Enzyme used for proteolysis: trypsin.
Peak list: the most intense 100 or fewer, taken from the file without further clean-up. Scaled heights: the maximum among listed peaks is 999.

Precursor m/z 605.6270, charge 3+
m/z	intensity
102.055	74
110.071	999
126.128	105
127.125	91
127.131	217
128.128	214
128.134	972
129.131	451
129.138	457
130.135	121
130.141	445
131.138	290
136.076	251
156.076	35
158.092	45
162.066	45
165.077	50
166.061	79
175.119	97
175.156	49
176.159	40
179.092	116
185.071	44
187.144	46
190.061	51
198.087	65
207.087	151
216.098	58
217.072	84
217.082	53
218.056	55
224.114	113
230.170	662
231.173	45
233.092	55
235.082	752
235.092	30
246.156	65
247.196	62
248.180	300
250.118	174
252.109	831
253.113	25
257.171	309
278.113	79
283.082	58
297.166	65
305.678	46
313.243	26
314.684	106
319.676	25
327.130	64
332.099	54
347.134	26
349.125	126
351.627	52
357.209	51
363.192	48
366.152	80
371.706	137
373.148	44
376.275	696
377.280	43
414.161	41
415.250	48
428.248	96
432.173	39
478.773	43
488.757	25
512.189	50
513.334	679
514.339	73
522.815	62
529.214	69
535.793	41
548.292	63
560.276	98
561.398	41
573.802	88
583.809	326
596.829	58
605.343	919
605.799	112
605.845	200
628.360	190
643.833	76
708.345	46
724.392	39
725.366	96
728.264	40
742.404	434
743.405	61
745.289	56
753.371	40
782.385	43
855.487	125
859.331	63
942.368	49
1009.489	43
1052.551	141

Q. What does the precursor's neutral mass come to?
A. 1813.859 Da, from (m/z − 1.00728) × 3.

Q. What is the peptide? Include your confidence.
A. NHNYSENTLNDHK(tmt)
Confidence in the match: 99%
Close rivals: none found

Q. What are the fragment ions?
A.
110.071	imm. H
128.134	tag reporter
252.109	b2
235.082	b2-NH3
376.275	y1
513.334	y2
230.170	cleaved tag
129.138	tag reporter
129.131	tag reporter
130.141	tag reporter
742.404	y4
257.171	y2²⁺
131.138	tag reporter
136.076	imm. Y
127.131	tag reporter
128.128	tag reporter
628.360	y3
250.118	NY-CO internal
371.706	y4²⁺
349.125	b3-NH3
855.487	y5
130.135	tag reporter
224.114	a2
314.684	y3²⁺
126.128	tag reporter
428.248	y5²⁺
725.366	y10²⁺
127.125	tag reporter
366.152	b3
278.113	NY internal
643.833	y9²⁺
102.055	imm. E
514.339	y2 iso1
529.214	b4
198.087	NT-H2O internal
859.331	b7
743.405	y4 iso1
216.098	NT internal
745.289	b6
217.082	SE internal
512.189	b4-NH3
942.368	b8-H2O
363.192	y4-NH3²⁺
305.678	y3-H2O²⁺
231.173	cleaved tag iso1
373.148	b6²⁺
478.773	y6²⁺
782.385	y11²⁺
377.280	y1 iso1
535.793	y7²⁺
728.264	b6-NH3
432.173	SENT internal
724.392	y4-H2O
253.113	b2 iso1

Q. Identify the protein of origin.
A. Oxidation resistance protein 1 (PF3D7_0919800, Q8I2V5), residues 923 to 935.

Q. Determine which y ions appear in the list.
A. y1, y2, y3, y4, y5, y6, y7, y9, y10 and y11.